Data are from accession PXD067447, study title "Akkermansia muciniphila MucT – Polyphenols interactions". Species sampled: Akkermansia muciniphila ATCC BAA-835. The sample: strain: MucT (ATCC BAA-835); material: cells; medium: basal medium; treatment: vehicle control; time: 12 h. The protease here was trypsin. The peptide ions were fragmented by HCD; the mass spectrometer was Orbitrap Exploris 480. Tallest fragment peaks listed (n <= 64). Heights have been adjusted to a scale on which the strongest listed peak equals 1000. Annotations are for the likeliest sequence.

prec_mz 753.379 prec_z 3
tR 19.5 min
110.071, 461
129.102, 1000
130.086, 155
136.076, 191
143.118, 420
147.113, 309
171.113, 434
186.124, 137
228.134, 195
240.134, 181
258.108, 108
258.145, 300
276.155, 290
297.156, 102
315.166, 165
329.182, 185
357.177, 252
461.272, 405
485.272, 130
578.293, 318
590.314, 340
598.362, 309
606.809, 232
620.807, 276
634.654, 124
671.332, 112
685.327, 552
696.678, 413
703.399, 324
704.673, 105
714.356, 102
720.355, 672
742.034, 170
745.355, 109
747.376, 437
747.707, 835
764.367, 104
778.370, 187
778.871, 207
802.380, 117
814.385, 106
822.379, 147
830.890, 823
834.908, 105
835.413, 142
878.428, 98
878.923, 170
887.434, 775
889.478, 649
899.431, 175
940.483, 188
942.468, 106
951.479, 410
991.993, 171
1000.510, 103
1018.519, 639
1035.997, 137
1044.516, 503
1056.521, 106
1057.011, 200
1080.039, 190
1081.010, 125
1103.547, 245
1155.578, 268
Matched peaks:
ion	m/z
y_1+ +K	147.11
y_2+ +E	276.16
y_4+ +GK	461.27
y_5+ +E	590.31
y_6+ +I	703.40
y_7+ +W	889.48
y_8+ +E	1018.52
y_9+ +H	1155.58
y_9++	578.29
y_12++ +GNY	745.36
y_13++ +N	802.38
y_14++ +G	830.89
y_15++ +L	887.43
y_16++ +K	951.48
y_18++ +GE	1044.52
y_18+++	696.68
y_19++ +A	1080.04
y_19+++	720.36
b_2+ +VA	171.11
b_3+ +G	228.13
b_4+ +E	357.18
b_5+ +K	485.27
b_6+ +L	598.36
b_10+	940.48
b_11+ +Y	1103.55
b_12++ +H	620.81
b_13++ +E	685.33
b_14++ +W	778.37
b_15++ +I	834.91
b_16++ +E	899.43
b_18++ +GK	991.99
y_1-H2O+	129.10
y_1-NH3+	130.09
y_2-H2O+	258.15
y_8-H2O+	1000.51
y_14-NH3++	822.38
y_15-H2O++	878.43
y_15-NH3++	878.92
y_16-H2O++	942.47
y_18-NH3++	1036.00
a_2+	143.12
a_4+	329.18
precursor-H2O+++	747.38
precursor-NH3+++	747.71
internal-GK	186.12
internal-AGE	258.11
internal-GEK-H2O	297.16
internal-GEK	315.17
imm(H)	110.07
imm(Y)	136.08
b_14++ iso1	778.87
b_15++ iso1	835.41
Assignment: VAGEKLGNGNYHEWIEGKEK, almost certain, 99%
Theoretical neutral mass: 2257.1127 Da
Explained intensity: 91%
Taxon: Akkermansia muciniphila
Neutral mass: 2257.115 Da